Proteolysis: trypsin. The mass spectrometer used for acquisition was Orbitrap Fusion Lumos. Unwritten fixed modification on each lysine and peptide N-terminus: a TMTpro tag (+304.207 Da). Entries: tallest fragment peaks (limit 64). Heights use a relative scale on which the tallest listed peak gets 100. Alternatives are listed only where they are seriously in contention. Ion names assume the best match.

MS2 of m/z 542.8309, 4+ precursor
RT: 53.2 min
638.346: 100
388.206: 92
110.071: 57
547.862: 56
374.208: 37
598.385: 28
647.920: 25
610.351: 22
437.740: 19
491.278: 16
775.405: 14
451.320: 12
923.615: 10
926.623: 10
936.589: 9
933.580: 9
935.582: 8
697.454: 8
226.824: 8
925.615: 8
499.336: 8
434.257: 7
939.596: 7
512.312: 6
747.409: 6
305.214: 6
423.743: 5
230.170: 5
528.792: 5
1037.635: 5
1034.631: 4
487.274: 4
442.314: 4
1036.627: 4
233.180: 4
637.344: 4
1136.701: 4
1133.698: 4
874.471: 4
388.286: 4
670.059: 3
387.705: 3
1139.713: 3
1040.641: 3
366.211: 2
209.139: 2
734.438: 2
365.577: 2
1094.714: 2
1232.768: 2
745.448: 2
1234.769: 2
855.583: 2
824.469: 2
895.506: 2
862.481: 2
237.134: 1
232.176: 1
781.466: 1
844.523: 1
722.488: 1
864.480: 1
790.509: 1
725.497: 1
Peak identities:
- 451.32: y1 +K
- 442.31: y2++ +K
- 499.34: y3++ +N
- 1094.71: y4 +P
- 547.86: y4++
- 365.58: y4+++
- 598.39: y5++ +T
- 647.92: y6++ +V
- 697.45: y7++ +V
- 434.26: b1 +E
- 491.28: b2 +G
- 638.35: b3 +F
- 775.41: b4 +H
- 388.21: b4++
- 874.47: b5 +V
- 437.74: b5++
- 487.27: b6++ +V
- 528.79: b7-H2O++
- 610.35: a3
- 747.41: a4
- 209.14: HV-CO internal
- 237.13: HV internal
- 745.45: TPNK internal
- 110.07: Imm-H
- 305.21: intact tag
Putative peptide: EGFHVVTPNKK (0.99)
Bond coverage: 10 of 10
Neutral mass: 2167.294 Da